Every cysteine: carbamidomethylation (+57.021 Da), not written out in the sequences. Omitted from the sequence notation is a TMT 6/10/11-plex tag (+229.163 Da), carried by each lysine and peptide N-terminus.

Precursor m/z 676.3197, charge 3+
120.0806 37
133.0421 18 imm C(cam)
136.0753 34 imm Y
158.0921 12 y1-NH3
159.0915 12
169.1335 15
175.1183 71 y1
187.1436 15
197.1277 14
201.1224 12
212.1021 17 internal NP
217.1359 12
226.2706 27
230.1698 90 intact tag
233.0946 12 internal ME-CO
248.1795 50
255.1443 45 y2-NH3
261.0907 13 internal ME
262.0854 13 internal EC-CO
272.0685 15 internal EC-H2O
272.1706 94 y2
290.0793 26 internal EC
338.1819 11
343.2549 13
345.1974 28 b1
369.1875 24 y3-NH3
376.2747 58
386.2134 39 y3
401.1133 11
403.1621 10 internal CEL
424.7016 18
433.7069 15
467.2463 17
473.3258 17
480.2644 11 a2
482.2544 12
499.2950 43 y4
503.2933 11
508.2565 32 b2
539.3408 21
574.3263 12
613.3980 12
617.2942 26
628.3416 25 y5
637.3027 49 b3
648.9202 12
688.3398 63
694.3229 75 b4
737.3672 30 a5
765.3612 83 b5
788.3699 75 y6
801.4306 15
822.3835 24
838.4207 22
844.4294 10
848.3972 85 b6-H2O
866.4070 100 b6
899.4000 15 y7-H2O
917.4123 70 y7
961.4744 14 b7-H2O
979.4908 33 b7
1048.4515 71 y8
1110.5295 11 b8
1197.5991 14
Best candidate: DYEGATLMECELNPR
Est. probability: 99%
Not ruled out: none close
Mods: only the fixed ones
Elemental formula: C82[13C]4H136N21[15N]O30S2
Calculated monoisotopic mass: 2025.9339 Da
Precursor error: +1.7 ppm
Share of listed intensity explained: 70%
Organism: Homo sapiens
Order not shown by the fragments: none

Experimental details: The sample was taken from Homo sapiens. Experimental condition: strain: SaOS-2; material: osteosarcoma cells; tmt mix: MST4 overexpression and empty vector control, three replicates each. The peptides result from digestion with trypsin. Acquisition: HCD on Orbitrap Fusion.